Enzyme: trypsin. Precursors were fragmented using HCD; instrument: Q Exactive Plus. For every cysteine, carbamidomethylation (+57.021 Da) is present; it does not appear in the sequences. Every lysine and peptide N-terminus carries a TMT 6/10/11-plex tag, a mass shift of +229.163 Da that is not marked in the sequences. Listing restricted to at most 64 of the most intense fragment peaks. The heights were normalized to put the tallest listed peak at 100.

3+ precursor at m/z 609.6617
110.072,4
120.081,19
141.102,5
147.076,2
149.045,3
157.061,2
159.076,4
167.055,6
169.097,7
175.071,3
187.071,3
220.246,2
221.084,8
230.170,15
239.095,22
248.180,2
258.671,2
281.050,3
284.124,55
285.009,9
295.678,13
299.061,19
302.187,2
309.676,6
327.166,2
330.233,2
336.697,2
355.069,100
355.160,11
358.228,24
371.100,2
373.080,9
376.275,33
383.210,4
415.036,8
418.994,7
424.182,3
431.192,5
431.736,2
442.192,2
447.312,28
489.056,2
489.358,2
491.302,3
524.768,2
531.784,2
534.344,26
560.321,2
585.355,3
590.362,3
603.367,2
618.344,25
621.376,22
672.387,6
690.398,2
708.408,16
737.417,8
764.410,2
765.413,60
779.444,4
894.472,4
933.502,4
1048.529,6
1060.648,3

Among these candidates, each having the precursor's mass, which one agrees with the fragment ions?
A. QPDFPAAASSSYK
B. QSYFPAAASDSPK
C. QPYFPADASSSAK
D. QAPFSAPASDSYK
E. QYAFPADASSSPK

Option C: QPYFPADASSSAK. Count of matched b and y ions: 2 for A, 2 for B, 13 for C, 2 for D and 2 for E.

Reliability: very high
Peaks accounted for:
120.081 immonium F
141.102 internal PA-CO
147.076 internal SS-CO
157.061 internal SS-H2O
159.076 internal AS
169.097 internal PA
175.071 internal SS
187.071 internal AD
230.170 whole tag
258.671 y3-H2O 2+
284.124 internal PAD
302.187 y4-H2O 2+
330.233 a1
355.160 internal PADA
358.228 b1
376.275 y1
431.192 internal FPAD
442.192 internal PADAS
447.312 y2
531.784 y9 2+
534.344 y3
603.367 y4-H2O
618.344 b3
621.376 y4
690.398 y5-H2O
708.408 y5
737.417 a4
765.413 b4
779.444 y6
894.472 y7
933.502 b6
1048.529 b7